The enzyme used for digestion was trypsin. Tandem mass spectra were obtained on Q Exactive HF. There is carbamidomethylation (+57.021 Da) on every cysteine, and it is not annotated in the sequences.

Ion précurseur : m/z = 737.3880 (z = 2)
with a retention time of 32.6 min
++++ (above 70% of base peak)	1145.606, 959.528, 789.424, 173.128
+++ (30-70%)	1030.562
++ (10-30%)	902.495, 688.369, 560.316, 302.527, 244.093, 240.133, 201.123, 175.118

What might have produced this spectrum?
SLQDAGLTQTNVAR, 99%

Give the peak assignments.
173.128 -> a2, 175.118 -> y1, 201.123 -> b2, 244.093 -> int. QD, 560.316 -> y5, 688.369 -> y6, 789.424 -> y7, 902.495 -> y8, 959.528 -> y9, 1030.562 -> y10, 1145.606 -> y11

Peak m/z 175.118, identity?
m/z 175.118 corresponds to y1, i.e. the last residue (R), charge 1+.

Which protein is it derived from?
ABC transporter substrate-binding protein (PWF71_05355, A0AAJ5VD50, Microbacterium maritypicum), residues 248 to 261; the same sequence is also encoded elsewhere (other genes: 1).

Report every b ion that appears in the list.
b2.

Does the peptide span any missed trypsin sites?
Missed cleavages: none.